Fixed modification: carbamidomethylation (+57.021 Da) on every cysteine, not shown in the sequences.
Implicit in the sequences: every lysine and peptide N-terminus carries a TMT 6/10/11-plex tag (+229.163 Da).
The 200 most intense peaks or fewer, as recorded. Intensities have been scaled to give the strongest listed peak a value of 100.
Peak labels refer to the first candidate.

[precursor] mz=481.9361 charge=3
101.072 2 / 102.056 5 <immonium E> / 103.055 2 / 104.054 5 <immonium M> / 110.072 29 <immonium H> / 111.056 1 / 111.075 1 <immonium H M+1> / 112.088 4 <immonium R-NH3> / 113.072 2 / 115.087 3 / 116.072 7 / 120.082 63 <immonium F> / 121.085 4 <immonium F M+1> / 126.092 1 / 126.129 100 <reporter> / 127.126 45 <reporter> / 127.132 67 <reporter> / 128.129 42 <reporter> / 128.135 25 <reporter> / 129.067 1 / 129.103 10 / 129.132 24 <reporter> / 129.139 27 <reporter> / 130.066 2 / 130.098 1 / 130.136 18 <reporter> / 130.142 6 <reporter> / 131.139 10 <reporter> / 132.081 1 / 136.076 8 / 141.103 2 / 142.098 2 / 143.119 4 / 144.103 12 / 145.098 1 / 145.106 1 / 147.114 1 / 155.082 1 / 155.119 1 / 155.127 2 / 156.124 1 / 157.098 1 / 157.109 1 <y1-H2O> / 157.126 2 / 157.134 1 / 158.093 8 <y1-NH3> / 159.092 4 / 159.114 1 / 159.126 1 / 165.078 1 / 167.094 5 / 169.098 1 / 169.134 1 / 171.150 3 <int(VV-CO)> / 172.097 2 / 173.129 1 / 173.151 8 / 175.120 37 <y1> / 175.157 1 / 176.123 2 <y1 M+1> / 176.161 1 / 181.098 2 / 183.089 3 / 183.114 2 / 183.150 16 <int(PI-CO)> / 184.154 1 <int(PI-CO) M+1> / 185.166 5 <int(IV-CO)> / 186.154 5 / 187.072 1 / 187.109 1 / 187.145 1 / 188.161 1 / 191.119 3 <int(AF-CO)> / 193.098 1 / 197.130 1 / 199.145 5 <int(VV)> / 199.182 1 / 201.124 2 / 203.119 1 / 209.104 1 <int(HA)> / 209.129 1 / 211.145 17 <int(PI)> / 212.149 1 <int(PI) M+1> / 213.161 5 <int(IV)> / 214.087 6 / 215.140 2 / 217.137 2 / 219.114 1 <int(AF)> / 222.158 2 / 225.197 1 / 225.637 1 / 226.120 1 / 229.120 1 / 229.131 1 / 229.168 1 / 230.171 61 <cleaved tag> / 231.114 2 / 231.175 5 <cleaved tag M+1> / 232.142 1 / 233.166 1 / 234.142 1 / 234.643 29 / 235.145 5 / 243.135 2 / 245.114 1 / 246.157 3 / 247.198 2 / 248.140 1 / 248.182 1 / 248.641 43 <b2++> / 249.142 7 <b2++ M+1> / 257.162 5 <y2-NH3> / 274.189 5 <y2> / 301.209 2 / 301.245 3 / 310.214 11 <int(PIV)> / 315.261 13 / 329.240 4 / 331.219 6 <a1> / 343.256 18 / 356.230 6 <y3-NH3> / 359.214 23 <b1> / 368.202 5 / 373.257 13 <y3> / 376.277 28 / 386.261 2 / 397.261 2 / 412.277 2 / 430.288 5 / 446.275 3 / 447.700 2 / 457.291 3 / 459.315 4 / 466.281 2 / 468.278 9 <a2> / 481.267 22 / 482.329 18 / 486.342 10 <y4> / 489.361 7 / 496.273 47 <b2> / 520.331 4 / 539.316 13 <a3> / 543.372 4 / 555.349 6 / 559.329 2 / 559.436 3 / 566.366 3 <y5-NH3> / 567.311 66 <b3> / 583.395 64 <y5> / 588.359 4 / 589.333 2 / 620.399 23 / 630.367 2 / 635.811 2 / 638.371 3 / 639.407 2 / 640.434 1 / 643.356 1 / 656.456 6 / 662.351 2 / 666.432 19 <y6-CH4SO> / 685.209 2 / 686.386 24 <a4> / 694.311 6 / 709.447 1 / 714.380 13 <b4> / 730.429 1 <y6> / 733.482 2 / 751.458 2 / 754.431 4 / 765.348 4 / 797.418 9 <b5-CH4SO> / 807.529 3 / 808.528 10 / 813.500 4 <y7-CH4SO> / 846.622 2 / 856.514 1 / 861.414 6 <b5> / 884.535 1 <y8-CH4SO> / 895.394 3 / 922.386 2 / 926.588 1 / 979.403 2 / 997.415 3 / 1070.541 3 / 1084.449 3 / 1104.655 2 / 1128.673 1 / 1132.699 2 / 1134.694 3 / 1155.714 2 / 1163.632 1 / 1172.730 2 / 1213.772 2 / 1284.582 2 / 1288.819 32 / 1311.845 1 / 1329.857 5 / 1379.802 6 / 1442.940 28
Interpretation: EHAFM[Oxidation]PIVVR (0.99)
Modifications: oxidation on M5
Error: -2.9 ppm
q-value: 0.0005
Source protein: Cytochrome c oxidase subunit 2 (ctaC, Q0KES8)
Residues: 246-255
Stretches of unproven order: none

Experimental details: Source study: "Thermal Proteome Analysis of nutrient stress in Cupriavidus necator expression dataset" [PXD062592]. Species of origin: Cupriavidus necator H16. Sample conditions: strain: H16; material: cells. Peptides were produced with trypsin as the protease. Spectrometer: Q Exactive. Note that fragments of known charge are reported as if singly charged.